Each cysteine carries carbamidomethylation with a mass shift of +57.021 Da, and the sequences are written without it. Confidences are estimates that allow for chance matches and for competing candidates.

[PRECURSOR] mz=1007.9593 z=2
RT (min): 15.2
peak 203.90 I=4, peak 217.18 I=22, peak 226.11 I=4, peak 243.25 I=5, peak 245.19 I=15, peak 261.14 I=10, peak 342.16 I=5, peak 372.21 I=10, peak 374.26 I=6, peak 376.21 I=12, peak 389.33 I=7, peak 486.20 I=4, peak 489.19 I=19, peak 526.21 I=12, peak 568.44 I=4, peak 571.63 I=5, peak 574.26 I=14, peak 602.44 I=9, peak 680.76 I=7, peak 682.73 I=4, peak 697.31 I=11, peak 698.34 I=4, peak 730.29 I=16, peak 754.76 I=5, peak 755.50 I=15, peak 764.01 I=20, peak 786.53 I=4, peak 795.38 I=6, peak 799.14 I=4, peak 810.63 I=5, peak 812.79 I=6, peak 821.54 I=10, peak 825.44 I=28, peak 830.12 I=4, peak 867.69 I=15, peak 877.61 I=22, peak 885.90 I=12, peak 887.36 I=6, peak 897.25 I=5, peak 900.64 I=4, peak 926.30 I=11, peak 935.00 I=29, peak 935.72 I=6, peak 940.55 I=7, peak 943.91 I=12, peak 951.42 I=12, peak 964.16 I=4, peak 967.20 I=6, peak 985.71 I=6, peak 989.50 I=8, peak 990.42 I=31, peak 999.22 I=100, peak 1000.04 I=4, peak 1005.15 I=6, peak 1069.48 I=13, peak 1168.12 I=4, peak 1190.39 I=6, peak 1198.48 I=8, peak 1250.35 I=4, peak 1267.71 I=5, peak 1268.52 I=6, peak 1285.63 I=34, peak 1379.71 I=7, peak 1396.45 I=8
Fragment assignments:
  261.14 y2
  389.33 y3
  526.21 y4
  697.31 y6
  825.44 y7
  940.55 y8
  1069.48 y9
  1198.48 y10
  1285.63 y11
  764.01 y13(2+)
  821.54 y14(2+)
  885.90 y15(2+)
  951.42 y16(2+)
  245.19 b2
  374.26 b3
  489.19 b4
  602.44 b5
  730.29 b6
  1190.39 b10
  935.00 b16(2+)
  372.21 y3-NH3
  1268.52 y11-NH3
  217.18 a2
  574.26 a5
  999.22 prec-H2O(2+)
  698.34 y6 13C
Sequence: LMEDLQSEEDKGNHQNK
Est. probability: 99%
Mods: none | Calculated monoisotopic mass: 2013.9062 Da | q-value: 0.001 | From protein: Myosin-4 (unc-54, P02566) | Protein positions: 1015-1031 | Organism: Caenorhabditis elegans | Measured neutral mass: 2013.904 Da | Stretches of unproven order: G12-N13

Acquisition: The sample is from Caenorhabditis elegans. Young adult worms homogenized in NP-40 lysis buffer, Benzonase-treated; insoluble pellet washed, amyloids recovered in water washes and salted out with 200 mM NaCl; trypsin and chymotrypsin digestion; Orbitrap Fusion Lumos LC-MS/MS. Recorded for this sample: strain: N2; genotype: wild type; material: whole worms; time: young adult; extract: amyloid enrichment (water-recovered, NaCl-precipitated insoluble fraction). Protein cleavage by trypsin. The peptide ions were fragmented by HCD; the mass spectrometer was Orbitrap Fusion Lumos. MS2 resolution: low (0.5 m/z tolerance).